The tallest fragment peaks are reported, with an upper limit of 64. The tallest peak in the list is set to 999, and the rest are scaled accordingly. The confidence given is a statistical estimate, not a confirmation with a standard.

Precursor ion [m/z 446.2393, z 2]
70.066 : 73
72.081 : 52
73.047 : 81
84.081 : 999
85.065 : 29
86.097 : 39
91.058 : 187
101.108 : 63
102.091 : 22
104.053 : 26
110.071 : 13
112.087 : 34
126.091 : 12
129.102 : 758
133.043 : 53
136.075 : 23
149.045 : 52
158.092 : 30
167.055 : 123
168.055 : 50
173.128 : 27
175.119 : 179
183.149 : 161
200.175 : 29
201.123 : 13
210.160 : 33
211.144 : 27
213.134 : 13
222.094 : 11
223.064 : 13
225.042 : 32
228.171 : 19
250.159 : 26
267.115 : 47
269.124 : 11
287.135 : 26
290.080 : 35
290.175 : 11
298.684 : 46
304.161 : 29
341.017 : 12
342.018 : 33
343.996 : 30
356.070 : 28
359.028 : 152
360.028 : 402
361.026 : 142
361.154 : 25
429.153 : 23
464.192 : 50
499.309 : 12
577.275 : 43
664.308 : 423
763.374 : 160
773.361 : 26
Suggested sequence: KVSIC(+57.02)ER, 99%
Modifications: carbamidomethylation on C5; Error: -0.4 ppm; Explained intensity: 46%; Residues the ladder does not order: none
Annotated peaks: 72.081 -> Imm-V, 84.081 -> Imm-K-NH3, 86.097 -> Imm-L/I, 101.108 -> a1, 112.087 -> Imm-R-NH3, 133.043 -> Imm-C(cam), 158.092 -> y1-NH3, 175.119 -> y1, 200.175 -> a2, 210.160 -> b2-H2O, 211.144 -> b2-NH3, 228.171 -> b2, 287.135 -> y2-NH3, 304.161 -> y2, 361.154 -> internal-SIC(+57.02), 464.192 -> y3, 577.275 -> y4, 664.308 -> y5, 763.374 -> y6

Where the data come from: Source species: Hyphomicrobium sp. MC8b. The peptides result from digestion with trypsin. The instrument in this experiment was Q Exactive HF.